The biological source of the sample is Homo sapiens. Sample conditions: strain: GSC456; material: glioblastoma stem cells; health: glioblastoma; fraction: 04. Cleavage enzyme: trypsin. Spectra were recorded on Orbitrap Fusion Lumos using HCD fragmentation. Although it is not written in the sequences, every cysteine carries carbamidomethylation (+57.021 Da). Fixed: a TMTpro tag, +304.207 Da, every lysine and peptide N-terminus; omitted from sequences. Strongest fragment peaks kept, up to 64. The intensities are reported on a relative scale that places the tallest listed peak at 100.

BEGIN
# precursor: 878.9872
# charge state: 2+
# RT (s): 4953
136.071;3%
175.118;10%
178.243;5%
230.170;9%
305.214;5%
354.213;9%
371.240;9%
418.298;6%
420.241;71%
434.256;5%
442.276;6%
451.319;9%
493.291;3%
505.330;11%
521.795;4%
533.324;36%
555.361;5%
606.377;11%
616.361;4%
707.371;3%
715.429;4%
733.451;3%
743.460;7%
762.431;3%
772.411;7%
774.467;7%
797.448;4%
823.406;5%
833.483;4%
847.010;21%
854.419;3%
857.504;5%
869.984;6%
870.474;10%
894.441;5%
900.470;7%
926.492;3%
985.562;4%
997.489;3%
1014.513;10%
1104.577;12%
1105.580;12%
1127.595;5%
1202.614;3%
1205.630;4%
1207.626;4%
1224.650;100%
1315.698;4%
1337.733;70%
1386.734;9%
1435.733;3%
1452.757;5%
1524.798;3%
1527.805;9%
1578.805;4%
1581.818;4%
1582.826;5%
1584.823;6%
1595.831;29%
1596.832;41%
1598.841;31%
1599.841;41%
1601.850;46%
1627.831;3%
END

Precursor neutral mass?
Mass (neutral) 1755.960 Da, computed as (m/z − 1.00728) × 2.

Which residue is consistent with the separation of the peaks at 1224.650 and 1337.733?
The residue mass of leucine or isoleucine (L/I) is 113.084, which matches the gap of 113.083.

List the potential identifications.
1) DIPLNQGCLAPVR, probability 99%

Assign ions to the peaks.
  1224.650 y11+
  420.241 b1+
  1337.733 y12+
  533.324 b2+
  505.330 a2+
  870.474 precursor-NH3++
  1014.513 y9+
  175.118 y1+
  1386.734 b10+
  371.240 y3+
  354.213 y3-NH3+
  900.470 y8+
  772.411 y7+
  743.460 b4+
  442.276 y4+
  869.984 precursor-H2O++
  305.214 whole tag
  1127.595 y10+
  857.504 b5+
  555.361 y5+
  985.562 b6+
  1315.698 b9+
  1207.626 y11-NH3+
  997.489 y9-NH3+
  1202.614 b8+

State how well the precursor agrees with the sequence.
Theoretical m/z = 878.9886, thus error = -1.6 ppm.

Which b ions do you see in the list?
b1, b2, b4, b5, b6, b8, b9 and b10.

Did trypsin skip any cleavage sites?
Zero missed sites.

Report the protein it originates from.
5-oxoprolinase (OPLAH, O14841), residues 1046 to 1058.